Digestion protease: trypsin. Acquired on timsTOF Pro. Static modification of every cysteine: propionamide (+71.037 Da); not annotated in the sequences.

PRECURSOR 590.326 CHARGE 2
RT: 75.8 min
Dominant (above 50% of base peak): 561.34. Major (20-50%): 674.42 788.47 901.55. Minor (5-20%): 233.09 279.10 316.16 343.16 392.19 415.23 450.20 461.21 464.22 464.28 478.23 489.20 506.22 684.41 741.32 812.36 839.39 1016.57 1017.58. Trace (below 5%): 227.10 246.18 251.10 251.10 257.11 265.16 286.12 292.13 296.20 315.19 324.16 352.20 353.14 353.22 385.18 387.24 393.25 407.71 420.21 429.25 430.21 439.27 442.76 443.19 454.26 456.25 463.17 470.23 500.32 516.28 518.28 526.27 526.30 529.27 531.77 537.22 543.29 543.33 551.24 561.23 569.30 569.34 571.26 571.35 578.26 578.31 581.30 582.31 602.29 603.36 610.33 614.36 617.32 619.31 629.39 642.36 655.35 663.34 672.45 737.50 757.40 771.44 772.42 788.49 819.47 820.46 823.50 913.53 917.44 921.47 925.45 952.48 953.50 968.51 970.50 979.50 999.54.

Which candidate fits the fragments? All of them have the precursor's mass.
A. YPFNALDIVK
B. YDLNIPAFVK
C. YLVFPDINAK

(B)

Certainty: 99%
Ion assignments: 246.18 y2, 251.10 a2, 279.10 b2, 316.16 int PAF, 392.19 b3, 393.25 y3, 415.23 int PAFV, 429.25 int IPAF, 442.76 y8-NH3++, 456.25 int DLNI, 464.28 y4, 478.23 a4, 489.20 b4-NH3, 506.22 b4, 561.34 y5, 602.29 b5-NH3, 619.31 b5, 674.42 y6, 771.44 y7-NH3, 788.47 y7, 901.55 y8, 917.44 b8-NH3, 999.54 y9-NH3, 1016.57 y9